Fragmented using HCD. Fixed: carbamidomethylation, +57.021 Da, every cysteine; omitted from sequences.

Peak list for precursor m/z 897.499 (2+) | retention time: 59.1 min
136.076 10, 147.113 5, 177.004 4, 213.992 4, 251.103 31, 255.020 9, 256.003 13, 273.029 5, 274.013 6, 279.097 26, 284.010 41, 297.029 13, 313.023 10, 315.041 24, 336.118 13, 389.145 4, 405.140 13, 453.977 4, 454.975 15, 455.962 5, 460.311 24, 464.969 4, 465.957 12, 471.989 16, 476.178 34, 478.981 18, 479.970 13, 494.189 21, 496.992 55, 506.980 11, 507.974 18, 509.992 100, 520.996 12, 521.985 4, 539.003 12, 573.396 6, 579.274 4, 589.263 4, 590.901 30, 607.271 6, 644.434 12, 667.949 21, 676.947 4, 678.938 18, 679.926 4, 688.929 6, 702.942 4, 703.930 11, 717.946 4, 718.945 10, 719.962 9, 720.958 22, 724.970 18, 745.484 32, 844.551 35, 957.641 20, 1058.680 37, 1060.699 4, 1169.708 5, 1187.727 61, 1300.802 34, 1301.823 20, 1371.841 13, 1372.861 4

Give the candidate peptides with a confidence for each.
1. DYGSAIETLVTAISLIK [99%]

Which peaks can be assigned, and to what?
1187.727 -> y11, 1058.680 -> y10, 844.551 -> y8, 1300.802 -> y12, 476.178 -> b5-H2O, 745.484 -> y7, 251.103 -> a2, 279.097 -> b2, 460.311 -> y4, 494.189 -> b5, 957.641 -> y9, 336.118 -> b3, 1371.841 -> y13, 405.140 -> b4-H2O, 644.434 -> y6, 136.076 -> Imm-Y, 573.396 -> y5, 607.271 -> b6, 1169.708 -> y11-H2O, 147.113 -> y1, 579.274 -> a6, 589.263 -> b6-H2O

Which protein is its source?
Cleavage and polyadenylation specificity factor subunit 6 (CPSF6, Q16630), residues 440 to 456.

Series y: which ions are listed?
y1, y4, y5, y6, y7, y8, y9, y10, y11, y12 and y13.